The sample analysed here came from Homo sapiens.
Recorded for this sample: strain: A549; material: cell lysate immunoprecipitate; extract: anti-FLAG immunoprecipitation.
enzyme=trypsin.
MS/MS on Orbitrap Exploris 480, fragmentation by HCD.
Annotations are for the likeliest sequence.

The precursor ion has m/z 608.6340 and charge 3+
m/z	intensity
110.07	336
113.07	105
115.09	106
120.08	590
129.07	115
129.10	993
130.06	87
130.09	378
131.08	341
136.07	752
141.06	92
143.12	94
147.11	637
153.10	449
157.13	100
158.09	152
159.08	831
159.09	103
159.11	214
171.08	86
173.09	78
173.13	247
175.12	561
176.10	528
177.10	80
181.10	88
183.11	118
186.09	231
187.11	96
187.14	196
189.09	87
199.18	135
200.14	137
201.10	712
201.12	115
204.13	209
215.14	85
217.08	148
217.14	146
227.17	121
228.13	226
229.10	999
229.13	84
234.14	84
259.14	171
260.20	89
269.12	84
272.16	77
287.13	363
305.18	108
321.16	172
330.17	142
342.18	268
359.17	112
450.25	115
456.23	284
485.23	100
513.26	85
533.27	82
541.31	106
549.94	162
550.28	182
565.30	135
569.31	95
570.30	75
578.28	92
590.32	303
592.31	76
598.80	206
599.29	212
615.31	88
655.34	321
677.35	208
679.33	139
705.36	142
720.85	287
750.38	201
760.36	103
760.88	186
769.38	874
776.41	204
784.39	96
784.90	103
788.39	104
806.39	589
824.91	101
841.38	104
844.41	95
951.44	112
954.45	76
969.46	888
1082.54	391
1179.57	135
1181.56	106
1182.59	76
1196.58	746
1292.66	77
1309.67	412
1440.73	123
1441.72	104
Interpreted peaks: 147.11 is y1+ +K; 204.13 is y2+ +G; 305.18 is y3+ +T; 590.32 is y5+ +RE; 705.36 is y6+ +D; 806.39 is y7+ +T; 969.46 is y8+ +Y; 485.23 is y8++; 1082.54 is y9+ +L; 1196.58 is y10+ +N; 598.80 is y10++; 1309.67 is y11+ +I; 655.34 is y11++; 720.85 is y12++ +M; 769.38 is y13++ +P; 159.08 is b2+ +TG; 287.13 is b3+ +Q; 760.36 is b13++; 129.10 is y1-H2O+; 130.09 is y1-NH3+; 187.11 is y2-NH3+; 788.39 is y7-H2O+; 951.44 is y8-H2O+; 533.27 is y9-NH3++; 1179.57 is y10-NH3+; 1292.66 is y11-NH3+; 760.88 is y13-NH3++; 824.91 is y14-NH3++; 141.06 is b2-H2O+; 269.12 is b3-H2O+; 131.08 is a2+; 259.14 is a3+; 158.09 is internal GQ-CO; 186.09 is internal GQ; 189.09 is internal TD-CO; 200.14 is internal IN-CO; 201.10 is internal PM-CO; 217.08 is internal TD; 228.13 is internal IN; 229.10 is internal PM; 342.18 is internal PMI; 359.17 is internal MIN; 456.23 is internal PMIN; 569.31 is internal PMINL; 136.07 is imm. Y; 599.29 is y10++ M+1
Candidate: TGQPMINLYTDRETGK (confidence 99%)
Calculated monoisotopic mass: 1822.8883 Da
Intensity explained: 64%
Backbone bonds with an ion: 13 of 15
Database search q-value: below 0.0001
Source protein: RNA-binding protein FUS (FUS, P35637)
Position in protein: 317-332
Observed mass: 1822.880 Da
Residues the ladder does not order: T1-G2, R12-E13